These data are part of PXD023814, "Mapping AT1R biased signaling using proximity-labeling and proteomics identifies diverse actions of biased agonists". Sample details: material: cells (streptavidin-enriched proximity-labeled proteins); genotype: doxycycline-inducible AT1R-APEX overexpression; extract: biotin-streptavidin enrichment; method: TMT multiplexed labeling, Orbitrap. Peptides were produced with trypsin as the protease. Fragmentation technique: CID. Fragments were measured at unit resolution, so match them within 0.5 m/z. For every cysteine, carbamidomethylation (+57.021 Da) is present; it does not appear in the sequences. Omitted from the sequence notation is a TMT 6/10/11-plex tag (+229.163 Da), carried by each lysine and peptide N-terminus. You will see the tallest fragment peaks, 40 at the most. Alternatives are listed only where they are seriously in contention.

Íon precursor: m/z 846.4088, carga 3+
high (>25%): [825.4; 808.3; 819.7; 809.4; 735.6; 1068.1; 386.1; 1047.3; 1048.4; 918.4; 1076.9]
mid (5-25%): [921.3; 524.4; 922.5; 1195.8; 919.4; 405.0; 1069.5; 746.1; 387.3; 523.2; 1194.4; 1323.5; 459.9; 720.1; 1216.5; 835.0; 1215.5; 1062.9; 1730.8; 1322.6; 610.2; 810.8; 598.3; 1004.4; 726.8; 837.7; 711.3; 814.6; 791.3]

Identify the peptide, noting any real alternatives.
DNTCVVEFQFM[Oxidation]LPTSHPNR [99%]

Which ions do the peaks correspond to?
{"y3": 386.1, "y3 M+1": 387.3, "b6^2+": 459.9, "y4": 523.2, "b7^2+": 524.4, "y5": 610.2, "y6": 711.3, "b4": 720.1, "b10^2+": 735.6, "y12^2+": 746.1, "y7": 808.3, "y13^2+": 810.8, "b6": 918.4, "b6 M+1": 919.4, "y8": 921.3, "b7": 1047.3, "b16^2+": 1076.9, "b8": 1194.4, "y10": 1215.5, "b9": 1322.6}

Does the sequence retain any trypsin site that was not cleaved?
No site was missed.

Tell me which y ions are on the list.
y3, y4, y5, y6, y7, y8, y10, y12 and y13.

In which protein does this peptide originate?
Acetyl-CoA carboxylase 1 (ACACA, Q13085), residues 1173 to 1191.